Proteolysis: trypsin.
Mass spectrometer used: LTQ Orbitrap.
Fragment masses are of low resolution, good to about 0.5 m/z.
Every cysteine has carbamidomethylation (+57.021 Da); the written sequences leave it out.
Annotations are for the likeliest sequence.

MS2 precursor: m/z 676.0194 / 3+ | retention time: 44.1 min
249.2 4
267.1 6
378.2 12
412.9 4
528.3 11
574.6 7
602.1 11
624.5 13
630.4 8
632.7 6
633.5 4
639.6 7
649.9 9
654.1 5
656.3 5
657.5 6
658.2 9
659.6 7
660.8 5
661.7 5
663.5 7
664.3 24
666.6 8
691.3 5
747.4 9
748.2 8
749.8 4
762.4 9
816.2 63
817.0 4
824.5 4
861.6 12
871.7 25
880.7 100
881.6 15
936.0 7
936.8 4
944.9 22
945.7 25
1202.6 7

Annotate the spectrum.
b2-H2O = 249.2; b3-H2O = 378.2; b6^2+ = 412.9; y4 = 528.3; y10^2+ = 602.1; y15^3+ = 630.4; b10^2+ = 632.7; y5 = 691.3; y12^2+ = 747.4; b12^2+ = 749.8; y6 = 762.4; y13^2+ = 816.2; b6 = 824.5; y7 = 861.6; y14-H2O^2+ = 871.7; y14^2+ = 880.7; y15-H2O^2+ = 936.0; y15^2+ = 944.9; y10 = 1202.6

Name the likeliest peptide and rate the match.
- HEEHER(+6.02)PPFVAYPHLR(+6.02) - firm